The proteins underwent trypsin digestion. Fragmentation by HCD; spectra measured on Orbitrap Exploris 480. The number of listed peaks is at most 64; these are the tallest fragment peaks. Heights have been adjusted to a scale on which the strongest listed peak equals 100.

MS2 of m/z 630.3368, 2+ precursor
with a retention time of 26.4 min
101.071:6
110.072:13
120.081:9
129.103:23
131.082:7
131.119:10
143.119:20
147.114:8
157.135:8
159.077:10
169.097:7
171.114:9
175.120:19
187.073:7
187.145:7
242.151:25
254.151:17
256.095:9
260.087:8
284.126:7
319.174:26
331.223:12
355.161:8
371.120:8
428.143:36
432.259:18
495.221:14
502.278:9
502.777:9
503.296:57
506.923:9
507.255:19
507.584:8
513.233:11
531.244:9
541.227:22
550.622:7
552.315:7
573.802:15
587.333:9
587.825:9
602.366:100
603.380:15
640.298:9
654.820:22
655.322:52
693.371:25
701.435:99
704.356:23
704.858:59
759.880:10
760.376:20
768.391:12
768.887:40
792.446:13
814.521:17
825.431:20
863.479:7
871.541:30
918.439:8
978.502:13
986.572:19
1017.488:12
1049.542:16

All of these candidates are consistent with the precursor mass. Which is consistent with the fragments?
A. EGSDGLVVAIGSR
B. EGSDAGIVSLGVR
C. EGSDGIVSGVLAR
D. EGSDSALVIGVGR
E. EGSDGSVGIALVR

A, which is EGSDGLVVAIGSR. Per candidate, the matched b and y ions number 10 for A, 4 for B, 7 for C, 4 for D and 5 for E.

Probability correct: 99%
Ion assignments: 143.119 = internal-GL-CO, 159.077 = a2, 171.114 = internal-GL, 175.120 = y1, 187.073 = b2, 242.151 = internal-AIG, 256.095 = b3-H2O, 260.087 = internal-GSD, 319.174 = y3, 371.120 = b4-H2O, 428.143 = b5-H2O, 432.259 = y4, 503.296 = y5, 541.227 = b6-H2O, 602.366 = y6, 640.298 = b7-H2O, 701.435 = y7, 814.521 = y8, 871.541 = y9, 986.572 = y10
Probably co-isolated: LPADAVGANYLR [z=2] - 693.371 = y6, 792.446 = y7, 863.479 = y8, 978.502 = y9, 1049.542 = y10